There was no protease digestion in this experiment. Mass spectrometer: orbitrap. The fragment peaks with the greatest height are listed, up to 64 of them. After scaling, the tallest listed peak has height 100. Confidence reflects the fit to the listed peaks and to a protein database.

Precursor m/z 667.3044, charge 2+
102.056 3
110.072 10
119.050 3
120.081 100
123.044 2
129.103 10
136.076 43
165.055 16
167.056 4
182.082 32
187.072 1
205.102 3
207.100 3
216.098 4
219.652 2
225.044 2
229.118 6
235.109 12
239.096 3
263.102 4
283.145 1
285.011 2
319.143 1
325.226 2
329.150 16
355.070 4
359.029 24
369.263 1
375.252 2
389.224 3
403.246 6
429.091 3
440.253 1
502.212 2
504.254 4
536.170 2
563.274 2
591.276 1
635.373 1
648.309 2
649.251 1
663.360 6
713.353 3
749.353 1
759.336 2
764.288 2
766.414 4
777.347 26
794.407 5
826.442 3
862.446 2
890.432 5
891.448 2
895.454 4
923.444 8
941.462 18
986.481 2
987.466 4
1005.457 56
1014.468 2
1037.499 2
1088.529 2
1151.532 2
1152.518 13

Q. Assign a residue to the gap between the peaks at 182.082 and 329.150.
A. A residue mass of 147.068, that of phenylalanine (F), matches the observed gap of 147.068.

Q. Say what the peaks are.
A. 182.082 y1 +Y | 329.150 y2 +F | 389.224 b3 +KIM(ox) | 504.254 b4 +D | 591.276 b5 +S | 648.309 b6 +G | 777.347 b7 +E | 890.432 b8 +L | 1005.457 b9 +D | 1152.518 b10 +F | 325.226 b3-CH4SO | 440.253 b4-CH4SO | 713.353 b7-CH4SO | 759.336 b7-H2O | 941.462 b9-CH4SO | 1088.529 b10-CH4SO | 749.353 a7 | 187.072 int GE | 229.118 int LD | 235.109 int DF-CO | 263.102 int DF | 102.056 immonium E | 120.081 immonium F | 136.076 immonium Y

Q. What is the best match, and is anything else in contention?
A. KIM(ox)DSGELDFY [0.99]